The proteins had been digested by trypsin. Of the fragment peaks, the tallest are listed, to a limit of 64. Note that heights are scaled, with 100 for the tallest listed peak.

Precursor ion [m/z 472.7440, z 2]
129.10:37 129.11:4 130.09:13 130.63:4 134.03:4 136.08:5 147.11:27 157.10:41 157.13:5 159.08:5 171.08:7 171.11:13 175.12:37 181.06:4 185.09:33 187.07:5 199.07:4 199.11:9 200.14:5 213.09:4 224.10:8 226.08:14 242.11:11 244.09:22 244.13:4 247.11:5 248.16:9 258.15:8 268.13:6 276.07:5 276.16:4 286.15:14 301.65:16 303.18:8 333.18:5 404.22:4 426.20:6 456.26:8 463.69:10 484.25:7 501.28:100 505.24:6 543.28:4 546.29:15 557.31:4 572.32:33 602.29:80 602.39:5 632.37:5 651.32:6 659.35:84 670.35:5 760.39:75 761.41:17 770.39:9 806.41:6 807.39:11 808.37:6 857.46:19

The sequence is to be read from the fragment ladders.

The precursor at m/z 472.7440, charge 2+, has a neutral mass of 943.473 Da.

Start at 19.018 (water plus a proton) and follow the y series from the C-terminus:
y1 175.12: +156.10 = R
y2 303.18: +128.06 = Q
y3 404.22: +101.04 = T
y4 501.28: +97.06 = P
y5 572.32: +71.04 = A
y6 659.35: +87.03 = S
y7 760.39: +101.04 = T
y8 857.46: +97.07 = P
Delta mass, final y ion to intact peptide (MH+): 87.02 = S

The peptide SPTSAPTQR is the match, with a theoretical mass of 943.472 Da.

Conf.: 99%
Fragment ions:
501.28	y4
659.35	y6
760.39	y7
157.10	a2
175.12	y1
572.32	y5
185.09	b2
857.46	y8
286.15	y2-17
171.11	int(PT-28)
199.11	int(PT)
258.15	a3
303.18	y2
484.25	y4-17
426.20	b5-18
268.13	b3-18
159.08	int(SA)
404.22	y3
129.11	imm R